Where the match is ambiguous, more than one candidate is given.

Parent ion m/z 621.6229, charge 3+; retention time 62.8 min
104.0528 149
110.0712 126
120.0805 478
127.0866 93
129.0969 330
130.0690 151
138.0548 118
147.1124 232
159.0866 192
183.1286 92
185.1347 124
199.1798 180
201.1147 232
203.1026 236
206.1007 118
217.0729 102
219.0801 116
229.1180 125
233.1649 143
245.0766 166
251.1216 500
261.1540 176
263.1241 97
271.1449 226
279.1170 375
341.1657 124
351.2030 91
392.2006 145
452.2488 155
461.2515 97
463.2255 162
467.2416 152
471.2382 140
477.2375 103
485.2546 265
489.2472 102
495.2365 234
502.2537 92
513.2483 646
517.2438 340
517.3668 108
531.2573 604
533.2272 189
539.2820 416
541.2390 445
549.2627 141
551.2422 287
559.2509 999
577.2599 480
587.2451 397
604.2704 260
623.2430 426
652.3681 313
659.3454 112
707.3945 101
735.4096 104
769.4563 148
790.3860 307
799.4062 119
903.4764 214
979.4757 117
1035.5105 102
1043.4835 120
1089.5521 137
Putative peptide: MFILDEADEM[+15.9949]LSTGFK
Probability correct: 0.99
Modified residues: oxidation on M10; Elemental formula: C82H127N17O28S2; Theoretical neutral mass: 1861.8478 Da; Cleavages seen: 9 of 15; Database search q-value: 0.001
Identified fragments:
104.0528 149 imm M
110.0712 126 none
120.0805 478 imm F
127.0866 93 none
129.0969 330 none
130.0690 151 none
138.0548 118 none
147.1124 232 y1
159.0866 192 none
183.1286 92 none
185.1347 124 none
199.1798 180 none
201.1147 232 none
203.1026 236 none
206.1007 118 none
217.0729 102 none
219.0801 116 none
229.1180 125 none
233.1649 143 none
245.0766 166 none
251.1216 500 a2
261.1540 176 none
263.1241 97 none
271.1449 226 none
279.1170 375 b2
341.1657 124 none
351.2030 91 y3
392.2006 145 b3
452.2488 155 y4
461.2515 97 none
463.2255 162 none
467.2416 152 none
471.2382 140 none
477.2375 103 none
485.2546 265 none
489.2472 102 none
495.2365 234 none
502.2537 92 none
513.2483 646 none
517.2438 340 none
517.3668 108 none
531.2573 604 none
533.2272 189 none
539.2820 416 y5
541.2390 445 none
549.2627 141 none
551.2422 287 none
559.2509 999 none
577.2599 480 none
587.2451 397 none
604.2704 260 none
623.2430 426 none
652.3681 313 y6
659.3454 112 none
707.3945 101 none
735.4096 104 y7-CH4SO
769.4563 148 none
790.3860 307 none
799.4062 119 y7
903.4764 214 none
979.4757 117 y9-CH4SO
1035.5105 102 none
1043.4835 120 y9
1089.5521 137 none

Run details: Digested with trypsin.